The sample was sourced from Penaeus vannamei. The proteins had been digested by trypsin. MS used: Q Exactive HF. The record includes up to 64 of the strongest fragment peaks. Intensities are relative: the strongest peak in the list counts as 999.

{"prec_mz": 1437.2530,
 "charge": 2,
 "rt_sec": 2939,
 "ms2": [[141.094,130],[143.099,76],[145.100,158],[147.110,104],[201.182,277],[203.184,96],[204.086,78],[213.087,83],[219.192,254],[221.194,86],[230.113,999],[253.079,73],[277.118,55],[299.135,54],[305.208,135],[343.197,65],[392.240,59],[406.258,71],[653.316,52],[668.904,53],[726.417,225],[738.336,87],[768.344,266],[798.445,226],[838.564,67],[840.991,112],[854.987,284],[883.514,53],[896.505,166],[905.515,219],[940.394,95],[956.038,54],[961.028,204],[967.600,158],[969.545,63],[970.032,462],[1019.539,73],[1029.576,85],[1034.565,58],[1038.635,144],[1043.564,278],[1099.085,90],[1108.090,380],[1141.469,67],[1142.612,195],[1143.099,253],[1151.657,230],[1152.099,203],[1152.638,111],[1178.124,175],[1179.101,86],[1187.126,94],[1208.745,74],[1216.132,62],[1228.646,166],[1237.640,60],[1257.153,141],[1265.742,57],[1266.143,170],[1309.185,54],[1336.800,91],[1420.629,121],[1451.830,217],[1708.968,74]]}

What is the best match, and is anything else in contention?
- (itraq8)-TK(itraq8)EALGGADSGLTEFESATGIPN (prob. 99%)

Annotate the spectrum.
{"213.09": "y2-NH3", "230.11": "y2", "277.12": "EF internal", "343.20": "y3", "406.26": "b1", "798.45": "b11(2+)", "838.56": "b2", "854.99": "b12(2+)", "896.51": "b13-H2O(2+)", "905.52": "b13(2+)", "961.03": "b14-H2O(2+)", "967.60": "b3", "970.03": "b14(2+)", "1034.57": "b15-H2O(2+)", "1038.64": "b4", "1043.56": "b15(2+)", "1099.09": "b16-H2O(2+)", "1108.09": "b16(2+)", "1143.10": "b17-NH3(2+)", "1178.12": "b18-H2O(2+)", "1187.13": "b18(2+)", "1208.75": "b6", "1228.65": "b19-H2O(2+)", "1237.64": "b19(2+)", "1257.15": "b20-H2O(2+)", "1266.14": "b20(2+)", "1336.80": "b8", "1451.83": "b9", "1708.97": "b12"}

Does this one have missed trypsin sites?
1 skipped, after K2.

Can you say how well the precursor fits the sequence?
m/z (calc) = 1437.2531; error = 0.0 ppm.